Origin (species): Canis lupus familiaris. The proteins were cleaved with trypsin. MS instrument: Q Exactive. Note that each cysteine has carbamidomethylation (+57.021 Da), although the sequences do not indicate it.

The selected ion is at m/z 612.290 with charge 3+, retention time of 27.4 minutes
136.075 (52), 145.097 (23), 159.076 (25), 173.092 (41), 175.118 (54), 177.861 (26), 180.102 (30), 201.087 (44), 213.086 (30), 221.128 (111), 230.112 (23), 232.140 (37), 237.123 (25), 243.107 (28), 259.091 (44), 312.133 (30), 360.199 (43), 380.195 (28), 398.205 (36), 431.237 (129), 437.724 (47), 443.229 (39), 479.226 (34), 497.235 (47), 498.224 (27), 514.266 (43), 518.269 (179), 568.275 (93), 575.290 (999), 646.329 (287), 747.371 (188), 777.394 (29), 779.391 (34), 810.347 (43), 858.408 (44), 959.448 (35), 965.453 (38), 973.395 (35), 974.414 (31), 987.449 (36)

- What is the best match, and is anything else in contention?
  AGNSLAASSAEETAGSAQGR
P(correct): 99%

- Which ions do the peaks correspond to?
  internal TA-CO = 145.097, internal AS = 159.076, internal TA = 173.092, y1 = 175.118, internal AE = 201.087, internal AAS = 230.112, y2 = 232.140, b3 = 243.107, internal EE = 259.091, b4-H2O = 312.133, y3 = 360.199, y4 = 431.237, b5 = 443.229, b6-NH3 = 497.235, b6 = 514.266, y5 = 518.269, b7-NH3 = 568.275, y6 = 575.290, y7 = 646.329, y8 = 747.371, y9-H2O = 858.408, b11 = 959.448, y10-H2O = 987.449